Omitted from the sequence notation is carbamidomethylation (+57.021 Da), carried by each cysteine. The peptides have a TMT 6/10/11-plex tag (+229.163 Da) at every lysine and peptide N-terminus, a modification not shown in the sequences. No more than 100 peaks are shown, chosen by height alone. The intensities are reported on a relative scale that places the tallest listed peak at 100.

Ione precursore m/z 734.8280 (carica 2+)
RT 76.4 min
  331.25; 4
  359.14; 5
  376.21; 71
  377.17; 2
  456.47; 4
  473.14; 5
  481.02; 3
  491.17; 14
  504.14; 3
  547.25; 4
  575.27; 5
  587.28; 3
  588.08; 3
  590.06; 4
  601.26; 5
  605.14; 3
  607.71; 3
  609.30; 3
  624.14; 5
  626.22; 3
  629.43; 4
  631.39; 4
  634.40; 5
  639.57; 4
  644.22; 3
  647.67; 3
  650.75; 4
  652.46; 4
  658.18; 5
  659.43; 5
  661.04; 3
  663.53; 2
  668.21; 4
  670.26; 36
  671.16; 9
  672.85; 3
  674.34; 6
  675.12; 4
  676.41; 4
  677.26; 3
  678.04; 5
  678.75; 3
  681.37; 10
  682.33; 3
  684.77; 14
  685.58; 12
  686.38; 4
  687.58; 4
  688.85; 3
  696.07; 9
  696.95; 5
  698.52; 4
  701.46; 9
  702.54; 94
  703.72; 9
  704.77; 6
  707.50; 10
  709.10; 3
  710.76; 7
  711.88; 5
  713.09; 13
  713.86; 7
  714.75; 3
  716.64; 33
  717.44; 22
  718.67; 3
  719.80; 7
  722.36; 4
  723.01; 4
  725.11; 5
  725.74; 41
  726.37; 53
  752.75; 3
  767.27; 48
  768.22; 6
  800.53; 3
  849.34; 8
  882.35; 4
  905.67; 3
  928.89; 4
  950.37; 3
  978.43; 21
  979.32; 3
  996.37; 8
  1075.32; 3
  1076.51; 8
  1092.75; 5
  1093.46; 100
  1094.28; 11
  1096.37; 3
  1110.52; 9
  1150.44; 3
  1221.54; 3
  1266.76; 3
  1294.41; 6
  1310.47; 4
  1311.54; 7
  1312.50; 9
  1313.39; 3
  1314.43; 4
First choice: ENNDFEDGGSR
How sure: confident
Modifications: only the fixed ones
Formula: C56[13C]4H90N17[15N]O25
Monoisotopic mass: 1467.6429 Da
Measured neutral mass: 1467.641 Da
Explained peaks:
331.25,a1
376.21,y4
377.17,y4 13C
491.17,y5
587.28,b3
674.34,a4
725.74,p-H2O++
767.27,y7
768.22,y7 13C
849.34,b5
882.35,y8
978.43,b6
996.37,y9
1076.51,b7-NH3
1093.46,b7
1094.28,b7 13C
1110.52,y10
1150.44,b8

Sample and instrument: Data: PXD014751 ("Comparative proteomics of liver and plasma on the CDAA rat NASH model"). Source species: Rattus norvegicus. Proteins were cut into peptides with trypsin. Peptides were fragmented with CID and the spectra were recorded on Orbitrap Fusion Lumos. Fragment m/z values are accurate only to about 0.5.